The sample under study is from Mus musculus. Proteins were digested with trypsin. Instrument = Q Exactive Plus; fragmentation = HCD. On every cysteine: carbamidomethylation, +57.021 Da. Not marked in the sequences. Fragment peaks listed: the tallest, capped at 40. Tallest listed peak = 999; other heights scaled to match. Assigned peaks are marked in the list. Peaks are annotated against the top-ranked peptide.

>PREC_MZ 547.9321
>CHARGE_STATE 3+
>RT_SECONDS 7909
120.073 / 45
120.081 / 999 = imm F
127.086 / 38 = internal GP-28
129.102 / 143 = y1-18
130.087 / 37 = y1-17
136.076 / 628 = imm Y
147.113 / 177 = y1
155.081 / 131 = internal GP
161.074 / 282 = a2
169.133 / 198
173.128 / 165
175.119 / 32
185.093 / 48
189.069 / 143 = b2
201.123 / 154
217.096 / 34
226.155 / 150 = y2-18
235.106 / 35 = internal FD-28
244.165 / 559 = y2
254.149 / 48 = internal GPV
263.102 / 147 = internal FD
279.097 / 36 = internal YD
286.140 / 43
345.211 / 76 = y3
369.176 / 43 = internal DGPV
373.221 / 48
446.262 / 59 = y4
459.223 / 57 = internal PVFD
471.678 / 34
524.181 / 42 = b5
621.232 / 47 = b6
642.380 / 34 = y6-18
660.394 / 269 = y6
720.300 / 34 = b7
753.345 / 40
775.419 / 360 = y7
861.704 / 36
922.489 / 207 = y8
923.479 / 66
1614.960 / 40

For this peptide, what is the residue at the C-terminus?
K, lysine.

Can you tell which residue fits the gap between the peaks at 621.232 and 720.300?
The observed gap, 99.068, agrees with the residue mass of valine (V), 99.068.

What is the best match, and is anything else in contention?
  GMYDGPVFDLTTTPK, probability 0.99